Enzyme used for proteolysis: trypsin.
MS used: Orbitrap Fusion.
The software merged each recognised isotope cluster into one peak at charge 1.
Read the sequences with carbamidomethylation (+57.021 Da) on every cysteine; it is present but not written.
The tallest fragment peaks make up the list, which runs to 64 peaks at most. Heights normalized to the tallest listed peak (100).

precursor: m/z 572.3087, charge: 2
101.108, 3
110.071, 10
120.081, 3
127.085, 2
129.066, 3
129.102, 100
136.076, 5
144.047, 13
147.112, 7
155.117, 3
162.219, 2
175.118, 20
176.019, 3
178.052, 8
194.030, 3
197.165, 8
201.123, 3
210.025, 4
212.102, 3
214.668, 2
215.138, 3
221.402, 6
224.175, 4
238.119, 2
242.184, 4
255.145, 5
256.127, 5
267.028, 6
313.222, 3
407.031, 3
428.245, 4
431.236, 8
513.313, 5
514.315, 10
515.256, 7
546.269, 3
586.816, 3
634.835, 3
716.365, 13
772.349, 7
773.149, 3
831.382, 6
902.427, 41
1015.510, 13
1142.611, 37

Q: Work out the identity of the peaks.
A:
175.118	y1
431.236	y4
546.269	y5
716.365	y7
831.382	y8
902.427	y9
1015.510	y10
242.184	b2
313.222	b3
428.245	b4
224.175	b2-H2O
101.108	a1

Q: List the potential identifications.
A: KIADGLDAANR
How sure: 99%

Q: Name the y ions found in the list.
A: y1, y4, y5, y7, y8, y9 and y10.

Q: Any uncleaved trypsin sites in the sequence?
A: After K1; 1 in total.

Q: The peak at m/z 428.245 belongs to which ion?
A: The annotation at m/z 428.245 is b4, which stands for the first 4 residues (KIAD), charge 1+.

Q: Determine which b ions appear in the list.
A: b2, b3 and b4.